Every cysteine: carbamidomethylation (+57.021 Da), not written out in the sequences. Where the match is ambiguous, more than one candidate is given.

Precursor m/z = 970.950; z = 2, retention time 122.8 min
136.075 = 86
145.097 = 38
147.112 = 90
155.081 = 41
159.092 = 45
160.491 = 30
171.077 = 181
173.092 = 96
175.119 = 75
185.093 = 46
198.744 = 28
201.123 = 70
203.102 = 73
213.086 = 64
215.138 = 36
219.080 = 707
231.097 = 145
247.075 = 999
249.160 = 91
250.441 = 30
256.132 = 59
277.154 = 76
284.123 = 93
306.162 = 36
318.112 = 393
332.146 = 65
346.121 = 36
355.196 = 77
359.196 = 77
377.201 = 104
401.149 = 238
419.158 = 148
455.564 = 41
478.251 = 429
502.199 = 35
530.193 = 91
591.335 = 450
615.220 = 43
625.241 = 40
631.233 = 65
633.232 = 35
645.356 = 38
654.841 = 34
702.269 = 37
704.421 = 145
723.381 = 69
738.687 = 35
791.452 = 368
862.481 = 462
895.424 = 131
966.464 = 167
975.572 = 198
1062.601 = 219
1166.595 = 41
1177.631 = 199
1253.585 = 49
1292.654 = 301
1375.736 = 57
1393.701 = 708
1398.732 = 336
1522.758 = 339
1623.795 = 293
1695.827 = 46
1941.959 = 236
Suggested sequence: DMATETDDSLASILTETK
Estimated confidence: 99%
Other possibilities: none found
Mods: none
Formula: C79H133N19O35S
Theoretical neutral mass: 1939.8932 Da
Taxon: Rattus norvegicus
Order not fixed by the main ion series: D1-M2, E16-T17
Peaks accounted for:
145.097 int. AT-CO
147.112 y1
155.081 int. AT-H2O
173.092 int. AT
201.123 int. SL
203.102 int. TE-CO
213.086 int. TE-H2O
215.138 int. LT
219.080 a2
231.097 int. TE
247.075 b2
318.112 b3
332.146 int. TET
359.196 y3-H2O
377.201 y3
401.149 b4-H2O
419.158 b4
478.251 y4
530.193 b5-H2O
591.335 y5
631.233 b6-H2O
704.421 y6
791.452 y7
862.481 y8
975.572 y9
1062.601 y10
1177.631 y11
1292.654 y12
1393.701 y13
1522.758 y14
1623.795 y15

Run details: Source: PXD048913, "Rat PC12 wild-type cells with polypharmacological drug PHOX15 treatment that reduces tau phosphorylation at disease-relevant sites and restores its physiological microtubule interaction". Taxonomy: Rattus norvegicus. The digest was prepared with trypsin. Which instrument? Q Exactive.